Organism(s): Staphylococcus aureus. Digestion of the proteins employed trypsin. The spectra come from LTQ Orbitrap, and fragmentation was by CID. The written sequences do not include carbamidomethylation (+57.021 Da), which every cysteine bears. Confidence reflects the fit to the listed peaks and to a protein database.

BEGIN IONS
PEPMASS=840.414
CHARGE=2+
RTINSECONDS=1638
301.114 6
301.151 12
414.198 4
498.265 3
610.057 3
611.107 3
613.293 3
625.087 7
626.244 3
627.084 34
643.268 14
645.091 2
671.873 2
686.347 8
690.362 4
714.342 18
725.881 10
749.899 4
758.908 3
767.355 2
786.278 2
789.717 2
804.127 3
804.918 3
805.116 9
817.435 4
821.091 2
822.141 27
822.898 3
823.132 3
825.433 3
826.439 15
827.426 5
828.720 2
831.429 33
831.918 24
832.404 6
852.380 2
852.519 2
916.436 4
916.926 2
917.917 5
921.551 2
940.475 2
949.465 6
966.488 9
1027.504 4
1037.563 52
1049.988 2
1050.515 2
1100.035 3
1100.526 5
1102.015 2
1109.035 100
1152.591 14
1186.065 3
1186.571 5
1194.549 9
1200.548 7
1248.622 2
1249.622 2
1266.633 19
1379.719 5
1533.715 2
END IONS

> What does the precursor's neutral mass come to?
A neutral mass of 1678.813 Da follows from (m/z − 1.00728) × 2.

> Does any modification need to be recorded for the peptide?
No, there is none to report.

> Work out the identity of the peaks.
498.265: y4
613.293: y5
714.342: y6
827.426: y7
1037.563: y9
1152.591: y10
1266.633: y11
1379.719: y12
690.362: y12 2+
725.881: y13 2+
301.114: b3
414.198: b4
643.268: b6
966.488: b9
1533.715: b14
767.355: b14 2+
1248.622: y11-H2O
626.244: b6-NH3
949.465: b9-NH3
1050.515: b10-NH3
1249.622: y11-H2O isotope

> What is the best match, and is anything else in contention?
NDALNDPLITDDHVK, probability 99%

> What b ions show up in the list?
b3, b4, b6, b9 and b14.